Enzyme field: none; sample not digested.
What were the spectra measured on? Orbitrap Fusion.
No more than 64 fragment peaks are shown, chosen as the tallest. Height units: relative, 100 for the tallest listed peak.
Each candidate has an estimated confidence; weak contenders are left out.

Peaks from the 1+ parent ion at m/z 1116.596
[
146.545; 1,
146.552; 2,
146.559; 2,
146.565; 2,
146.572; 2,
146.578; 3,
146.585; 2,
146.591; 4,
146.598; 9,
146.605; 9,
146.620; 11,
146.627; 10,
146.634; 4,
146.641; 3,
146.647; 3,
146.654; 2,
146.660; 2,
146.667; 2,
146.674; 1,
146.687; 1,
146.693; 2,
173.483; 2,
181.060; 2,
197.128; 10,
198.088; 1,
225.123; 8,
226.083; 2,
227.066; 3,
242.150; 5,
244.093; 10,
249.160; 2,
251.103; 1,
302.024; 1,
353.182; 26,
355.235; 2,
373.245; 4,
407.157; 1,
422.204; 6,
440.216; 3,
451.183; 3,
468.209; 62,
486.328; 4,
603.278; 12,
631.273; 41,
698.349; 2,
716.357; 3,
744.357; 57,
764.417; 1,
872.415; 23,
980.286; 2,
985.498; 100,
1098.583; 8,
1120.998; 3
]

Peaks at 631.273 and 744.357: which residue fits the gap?
The residue mass of leucine or isoleucine (L/I) is 113.084, which matches the gap of 113.084.

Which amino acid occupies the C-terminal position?
L/I, that is, leucine or isoleucine.

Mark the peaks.
197.128 a2
225.123 b2
242.150 int. LQ
244.093 int. QD
353.182 b3
355.235 y3-H2O
373.245 y3
407.157 int. QDY
440.216 a4
451.183 b4-NH3
468.209 b4
486.328 y4
603.278 a5
631.273 b5
716.357 a6
744.357 b6
764.417 y6
872.415 b7
985.498 b8
1098.583 p-H2O

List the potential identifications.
{"(pyro)-QLQDYIQLL": "99%"}

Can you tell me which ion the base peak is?
m/z: 985.498 | Ion: b8 | Description: the first 8 residues (QLQDYIQL), charge 1+

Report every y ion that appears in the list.
y3, y4 and y6.